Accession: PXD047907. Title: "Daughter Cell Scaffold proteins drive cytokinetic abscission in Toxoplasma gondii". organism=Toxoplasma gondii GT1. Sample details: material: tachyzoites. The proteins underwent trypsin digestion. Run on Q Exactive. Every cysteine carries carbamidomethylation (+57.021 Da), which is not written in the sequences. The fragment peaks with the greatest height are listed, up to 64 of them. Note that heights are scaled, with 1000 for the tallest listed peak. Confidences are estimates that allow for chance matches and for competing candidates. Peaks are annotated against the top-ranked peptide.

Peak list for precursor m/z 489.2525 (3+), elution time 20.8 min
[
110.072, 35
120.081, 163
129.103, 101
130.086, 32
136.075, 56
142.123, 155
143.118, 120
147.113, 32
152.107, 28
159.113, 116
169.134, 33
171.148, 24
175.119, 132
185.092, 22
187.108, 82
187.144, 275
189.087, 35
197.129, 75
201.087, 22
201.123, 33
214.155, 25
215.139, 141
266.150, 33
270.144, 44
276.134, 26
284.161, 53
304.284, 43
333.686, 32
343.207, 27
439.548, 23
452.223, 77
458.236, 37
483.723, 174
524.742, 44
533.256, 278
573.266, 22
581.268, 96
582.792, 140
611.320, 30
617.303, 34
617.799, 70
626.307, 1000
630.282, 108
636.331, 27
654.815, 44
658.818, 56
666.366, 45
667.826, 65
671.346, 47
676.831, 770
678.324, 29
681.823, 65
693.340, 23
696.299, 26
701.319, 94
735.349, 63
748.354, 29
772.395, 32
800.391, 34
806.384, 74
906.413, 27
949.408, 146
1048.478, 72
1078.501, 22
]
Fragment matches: 175.119 y(1), 452.223 y(3), 581.268 y(4), 696.299 y(5), 483.723 y(8)^2, 533.256 y(9)^2, 582.792 y(10)^2, 626.307 y(11)^2, 676.831 y(12)^2, 215.139 b(2), 949.408 y(8)-NH3, 1048.478 y(9)-NH3, 524.742 y(9)-NH3^2, 617.303 y(11)-H2O^2, 617.799 y(11)-NH3^2, 667.826 y(12)-H2O^2, 197.129 b(2)-H2O, 284.161 b(3)-H2O, 187.144 a(2), 159.113 internal-SV-CO, 187.108 internal-SV, 189.087 internal-TS, 136.075 imm(Y)
Assignment: ITSVVGGRDEYNR
Conf.: very high
PTMs: none
Calculated mass: 1464.7321 Da
Error: +2.4 ppm
Observed mass: 1464.736 Da
Residues the ladder does not order: G6-R8, Y11-N12